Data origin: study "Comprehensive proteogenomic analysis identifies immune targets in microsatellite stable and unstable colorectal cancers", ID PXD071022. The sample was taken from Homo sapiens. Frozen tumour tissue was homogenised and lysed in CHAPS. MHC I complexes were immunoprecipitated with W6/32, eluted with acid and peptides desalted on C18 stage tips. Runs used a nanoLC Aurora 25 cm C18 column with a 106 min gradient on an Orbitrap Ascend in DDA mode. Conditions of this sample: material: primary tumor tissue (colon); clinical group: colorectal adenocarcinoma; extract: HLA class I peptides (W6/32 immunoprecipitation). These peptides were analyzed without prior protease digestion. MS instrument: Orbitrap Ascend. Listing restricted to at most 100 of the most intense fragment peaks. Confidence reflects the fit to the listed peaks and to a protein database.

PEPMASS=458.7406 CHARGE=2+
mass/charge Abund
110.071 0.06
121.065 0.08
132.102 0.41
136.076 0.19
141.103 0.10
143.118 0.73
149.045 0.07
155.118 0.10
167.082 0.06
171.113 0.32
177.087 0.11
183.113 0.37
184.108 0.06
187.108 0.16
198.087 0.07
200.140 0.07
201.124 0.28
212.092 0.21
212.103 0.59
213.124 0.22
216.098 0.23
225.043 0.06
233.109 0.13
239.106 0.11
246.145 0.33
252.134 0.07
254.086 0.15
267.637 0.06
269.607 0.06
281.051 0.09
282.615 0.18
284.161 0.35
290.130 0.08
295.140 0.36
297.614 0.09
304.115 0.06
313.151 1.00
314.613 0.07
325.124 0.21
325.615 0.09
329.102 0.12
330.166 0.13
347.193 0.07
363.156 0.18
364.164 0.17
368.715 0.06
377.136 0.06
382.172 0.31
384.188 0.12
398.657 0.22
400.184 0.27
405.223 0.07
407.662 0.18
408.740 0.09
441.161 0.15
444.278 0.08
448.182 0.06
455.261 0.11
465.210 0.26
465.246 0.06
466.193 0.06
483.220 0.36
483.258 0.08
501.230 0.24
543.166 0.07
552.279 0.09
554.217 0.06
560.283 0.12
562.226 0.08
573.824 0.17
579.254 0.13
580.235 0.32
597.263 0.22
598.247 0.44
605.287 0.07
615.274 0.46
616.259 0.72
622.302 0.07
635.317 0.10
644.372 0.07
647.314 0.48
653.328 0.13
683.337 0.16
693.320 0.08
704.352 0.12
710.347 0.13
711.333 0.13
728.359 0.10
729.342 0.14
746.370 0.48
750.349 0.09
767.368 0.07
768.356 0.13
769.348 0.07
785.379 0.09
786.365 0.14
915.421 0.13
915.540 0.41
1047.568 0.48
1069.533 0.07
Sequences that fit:
1. VAPNTSTNL	99%
Modified residues: none
Calculated mass: 915.4662 Da
Error: +0.5 ppm
Cleavages seen: 5 of 8
Source protein: Homeodomain-interacting protein kinase 1 (HIPK1, Q86Z02)
Residues: 563-571
Organism: Homo sapiens
Observed mass: 915.467 Da
Stretches of unproven order: V1-A2, P3-T5
Peak labels:
132.102 → y1
246.145 → y2
347.193 → y3
746.370 → y7
171.113 → b2
483.258 → b5
785.379 → b8
330.166 → y3-NH3
728.359 → y7-H2O
729.342 → y7-NH3
465.246 → b5-H2O
552.279 → b6-H2O
653.328 → b7-H2O
767.368 → b8-H2O
768.356 → b8-NH3
143.118 → a2
455.261 → a5